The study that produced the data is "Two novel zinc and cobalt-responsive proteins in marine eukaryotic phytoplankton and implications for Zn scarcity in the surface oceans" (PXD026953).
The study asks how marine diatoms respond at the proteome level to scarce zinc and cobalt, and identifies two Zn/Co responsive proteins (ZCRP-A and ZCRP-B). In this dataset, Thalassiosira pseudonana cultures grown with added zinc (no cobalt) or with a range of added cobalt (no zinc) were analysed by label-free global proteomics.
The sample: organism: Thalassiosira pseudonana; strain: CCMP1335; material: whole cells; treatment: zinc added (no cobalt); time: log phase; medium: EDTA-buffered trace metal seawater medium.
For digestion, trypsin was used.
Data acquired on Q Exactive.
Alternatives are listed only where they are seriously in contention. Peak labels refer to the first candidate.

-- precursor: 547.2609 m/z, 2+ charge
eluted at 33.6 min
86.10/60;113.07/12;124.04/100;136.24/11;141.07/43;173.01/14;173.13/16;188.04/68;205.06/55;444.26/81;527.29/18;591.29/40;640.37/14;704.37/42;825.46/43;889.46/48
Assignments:
86.10	imm(L/I)
141.07	b2-CH4SO+
205.06	b2+
591.29	y5+
704.37	y6+
889.46	y8+
Possible identities:
* GM[Oxidation]GQIMPTSR, probability 85%
Modifications: oxidation on M2
Elemental formula: C43H76N14O15S2
Theoretical neutral mass: 1092.5056 Da
Precursor error: +1.5 ppm
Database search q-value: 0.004
Neutral mass: 1092.507 Da